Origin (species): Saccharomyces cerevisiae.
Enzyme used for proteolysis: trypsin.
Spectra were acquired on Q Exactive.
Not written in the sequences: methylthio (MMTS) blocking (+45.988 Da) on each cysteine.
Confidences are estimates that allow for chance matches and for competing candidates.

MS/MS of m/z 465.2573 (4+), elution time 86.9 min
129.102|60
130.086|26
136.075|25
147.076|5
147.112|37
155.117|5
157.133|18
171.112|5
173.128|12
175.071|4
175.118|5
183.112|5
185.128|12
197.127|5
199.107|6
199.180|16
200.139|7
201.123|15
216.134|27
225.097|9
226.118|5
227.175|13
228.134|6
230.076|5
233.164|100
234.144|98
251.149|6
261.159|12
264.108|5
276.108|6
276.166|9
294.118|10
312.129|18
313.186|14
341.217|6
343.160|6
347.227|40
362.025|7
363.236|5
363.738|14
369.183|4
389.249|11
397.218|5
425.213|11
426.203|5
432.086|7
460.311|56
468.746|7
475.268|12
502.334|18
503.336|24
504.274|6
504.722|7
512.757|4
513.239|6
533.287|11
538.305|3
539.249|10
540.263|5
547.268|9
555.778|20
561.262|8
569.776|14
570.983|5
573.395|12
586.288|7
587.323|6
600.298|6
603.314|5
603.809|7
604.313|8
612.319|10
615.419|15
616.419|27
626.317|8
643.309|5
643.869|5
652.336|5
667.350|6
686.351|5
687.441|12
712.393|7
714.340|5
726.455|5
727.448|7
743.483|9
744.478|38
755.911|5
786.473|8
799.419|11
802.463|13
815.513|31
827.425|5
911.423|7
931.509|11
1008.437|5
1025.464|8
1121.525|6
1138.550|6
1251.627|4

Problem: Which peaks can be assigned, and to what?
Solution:
129.10: y1-H2O
130.09: y1-NH3
147.08: internal-SS-CO
147.11: y1
173.13: internal-LS-CO
175.07: internal-SS
183.11: internal-LS-H2O
199.18: internal-IL-CO
200.14: internal-LN-CO
201.12: internal-LS
216.13: y2-H2O
225.10: internal-SH
227.18: internal-IL
228.13: internal-LN
230.08: internal-DN
233.16: a2
234.14: y2
251.15: internal-HL
261.16: b2
294.12: internal-SSH-H2O
312.13: internal-SSH
341.22: internal-NIL
343.16: internal-DNI
347.23: y3
425.21: internal-LSSH
460.31: y4
475.27: y12^3
504.27: y13^3
533.29: y14^3
570.98: y15^3
573.40: y5
586.29: b10^2
587.32: y10^2
643.31: b11^2
643.87: y11^2
667.35: b6-H2O
687.44: y6
712.39: y12^2
755.91: y13^2
802.46: y7
931.51: y8

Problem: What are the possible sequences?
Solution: FLSSHLNKEDNILISK
Probability correct: 0.99

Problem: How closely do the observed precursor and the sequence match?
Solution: Calc. m/z 465.2572, error +0.3 ppm.

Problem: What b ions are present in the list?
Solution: b2, b10 and b11.